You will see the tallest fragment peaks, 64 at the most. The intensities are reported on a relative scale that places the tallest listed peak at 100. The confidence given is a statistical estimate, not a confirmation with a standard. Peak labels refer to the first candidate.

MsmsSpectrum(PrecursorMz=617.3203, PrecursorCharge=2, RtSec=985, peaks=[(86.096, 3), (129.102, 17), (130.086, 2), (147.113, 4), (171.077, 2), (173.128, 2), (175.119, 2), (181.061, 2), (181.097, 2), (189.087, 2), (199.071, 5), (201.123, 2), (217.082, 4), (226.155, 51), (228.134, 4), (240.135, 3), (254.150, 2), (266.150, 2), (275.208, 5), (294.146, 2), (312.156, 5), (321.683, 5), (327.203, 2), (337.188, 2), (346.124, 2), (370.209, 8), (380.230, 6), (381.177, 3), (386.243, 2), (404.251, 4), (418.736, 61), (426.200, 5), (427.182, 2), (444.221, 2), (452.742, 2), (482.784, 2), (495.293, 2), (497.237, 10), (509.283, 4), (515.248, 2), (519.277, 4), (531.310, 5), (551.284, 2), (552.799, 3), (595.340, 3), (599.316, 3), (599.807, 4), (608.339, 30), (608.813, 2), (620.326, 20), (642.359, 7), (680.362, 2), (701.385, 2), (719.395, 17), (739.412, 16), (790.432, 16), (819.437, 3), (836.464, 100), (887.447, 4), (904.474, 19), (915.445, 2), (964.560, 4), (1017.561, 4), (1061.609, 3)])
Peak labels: 147.113: y1; 275.208: y2; 404.251: y3; 519.277: y4; 620.326: y5; 719.395: y6; 790.432: y7; 904.474: y8; 452.742: y8^2; 1017.561: y9; 509.283: y9^2; 552.799: y10^2; 217.082: b2; 515.248: b5; 129.102: y1-H2O; 130.086: y1-NH3; 386.243: y3-H2O; 701.385: y6-H2O; 887.447: y8-NH3; 199.071: b2-H2O; 312.156: b3-H2O; 426.200: b4-H2O; 427.182: b4-NH3; 497.237: b5-H2O; 189.087: a2; 608.813: precursor-NH3^2; 346.124: internal TDE; 86.096: imm(L/I)
Sequence: ESLNAVTDEKK
Certainty: 0.99
Molecular formula: C51H88N14O21
Calculated mass: 1232.6248 Da
Mass error: +1.0 ppm
Explained intensity: 33%
Bonds covered: 10 of 10
Measured neutral mass: 1232.626 Da
Order not shown by the fragments: none

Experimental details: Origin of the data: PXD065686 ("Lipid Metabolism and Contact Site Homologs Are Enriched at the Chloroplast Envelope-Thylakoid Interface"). This one is from Lathyrus oleraceus. Experimental condition: material: chloroplast membrane fraction; extract: sucrose gradient membrane fraction, in-gel tryptic digest. Enzyme: trypsin. The instrument used was Orbitrap Eclipse.